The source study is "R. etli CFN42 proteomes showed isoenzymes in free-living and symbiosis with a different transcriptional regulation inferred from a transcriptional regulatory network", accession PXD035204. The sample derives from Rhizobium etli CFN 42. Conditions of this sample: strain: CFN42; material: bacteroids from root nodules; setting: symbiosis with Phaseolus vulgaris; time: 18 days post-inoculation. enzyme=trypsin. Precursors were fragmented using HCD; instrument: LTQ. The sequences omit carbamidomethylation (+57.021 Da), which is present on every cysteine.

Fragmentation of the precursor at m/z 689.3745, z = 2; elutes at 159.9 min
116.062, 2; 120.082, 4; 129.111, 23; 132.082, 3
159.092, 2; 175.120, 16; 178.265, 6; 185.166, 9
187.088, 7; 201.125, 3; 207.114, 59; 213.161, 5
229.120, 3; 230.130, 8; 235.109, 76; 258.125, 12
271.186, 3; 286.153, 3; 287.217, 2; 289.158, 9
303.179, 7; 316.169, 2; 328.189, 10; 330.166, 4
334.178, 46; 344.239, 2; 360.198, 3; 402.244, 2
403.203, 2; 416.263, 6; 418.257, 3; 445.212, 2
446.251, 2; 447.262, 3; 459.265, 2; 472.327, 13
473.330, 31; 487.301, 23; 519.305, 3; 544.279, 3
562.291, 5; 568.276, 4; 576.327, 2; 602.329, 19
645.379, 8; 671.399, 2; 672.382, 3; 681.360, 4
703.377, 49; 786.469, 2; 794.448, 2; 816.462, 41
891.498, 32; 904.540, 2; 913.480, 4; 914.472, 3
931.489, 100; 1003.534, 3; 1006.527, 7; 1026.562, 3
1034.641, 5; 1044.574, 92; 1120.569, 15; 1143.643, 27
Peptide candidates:
1. SFVLDLTDAIQR, probability 99%
Monoisotopic mass: 1376.7300 Da
Intensity explained: 72%
Cleavages seen: 10 of 11
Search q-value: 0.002
Protein: Monophenol monooxygenase protein (RHE_PD00076, Q8KIL0)
Protein's organism: Rhizobium etli
Precursor neutral mass: 1376.734 Da
Peak labels: 120.08 -> imm(F), 175.12 -> y1, 185.17 -> VL-CO internal, 201.13 -> LD-CO internal, 207.11 -> a2, 213.16 -> VL internal, 229.12 -> LD internal, 235.11 -> b2, 286.15 -> y2-NH3, 303.18 -> y2, 316.17 -> b3-H2O, 328.19 -> VLD internal, 330.17 -> DLT internal, 334.18 -> b3, 416.26 -> y3, 447.26 -> b4, 487.30 -> y4, 544.28 -> b5-H2O, 562.29 -> b5, 602.33 -> y5, 703.38 -> y6, 816.46 -> y7, 913.48 -> y8-H2O, 931.49 -> y8, 1026.56 -> y9-H2O, 1044.57 -> y9, 1143.64 -> y10